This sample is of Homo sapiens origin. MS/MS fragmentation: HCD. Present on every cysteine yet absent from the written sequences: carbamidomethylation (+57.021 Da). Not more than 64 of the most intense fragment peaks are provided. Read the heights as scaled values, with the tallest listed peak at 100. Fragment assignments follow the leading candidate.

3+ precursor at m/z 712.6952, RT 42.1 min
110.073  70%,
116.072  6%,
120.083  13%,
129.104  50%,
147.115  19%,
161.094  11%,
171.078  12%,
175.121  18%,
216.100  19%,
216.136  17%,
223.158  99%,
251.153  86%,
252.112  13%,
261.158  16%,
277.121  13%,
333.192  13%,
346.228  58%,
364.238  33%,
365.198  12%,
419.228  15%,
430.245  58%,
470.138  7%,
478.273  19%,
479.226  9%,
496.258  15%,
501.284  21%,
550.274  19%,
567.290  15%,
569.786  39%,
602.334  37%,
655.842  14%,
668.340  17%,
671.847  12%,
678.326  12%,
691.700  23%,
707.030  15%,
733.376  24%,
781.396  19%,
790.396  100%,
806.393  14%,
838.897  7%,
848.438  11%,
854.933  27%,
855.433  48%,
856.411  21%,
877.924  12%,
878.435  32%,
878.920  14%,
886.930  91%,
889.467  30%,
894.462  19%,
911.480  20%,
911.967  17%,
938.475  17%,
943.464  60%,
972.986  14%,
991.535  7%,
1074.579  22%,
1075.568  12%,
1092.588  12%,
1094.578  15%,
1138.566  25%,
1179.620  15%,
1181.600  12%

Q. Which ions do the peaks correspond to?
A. 223.16 = a2, 886.93 = y16^2, 251.15 = b2, 110.07 = Imm-H, 943.46 = y17^2, 346.23 = b3-H2O, 129.10 = y1-H2O, 855.43 = y16-CH4SO^2 M+1, 364.24 = b3, 878.44 = y8, 854.93 = y16-CH4SO^2, 1074.58 = y10-H2O, 216.10 = internal-TN, 147.12 = y1, 550.27 = y5, 938.48 = b17^2, 261.16 = y2, 1179.62 = y11, 419.23 = y4, 707.03 = precursor-NH3^3, 496.26 = y9^2, 878.92 = b16-H2O^2, 678.33 = y6, 1092.59 = y10, 877.92 = y16-H2O^2, 1075.57 = y10-NH3, 991.54 = y9

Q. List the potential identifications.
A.
- HILPPM[Oxidation]DHSTISLQMGTNK (firm)

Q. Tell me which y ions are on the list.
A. y1, y2, y4, y5, y6, y8, y9, y10, y11, y16 and y17.

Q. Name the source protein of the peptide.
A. Calponin-2 (CNN2, Q99439), residues 196 to 214.

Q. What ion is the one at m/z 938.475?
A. The ion at m/z 938.475 is b17^2, corresponding to the first 17 residues (HILPPMDHSTISLQMGT), charge 2+.

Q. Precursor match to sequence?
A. The theoretical value, m/z 712.6907, yields a relative error of +6.3 ppm.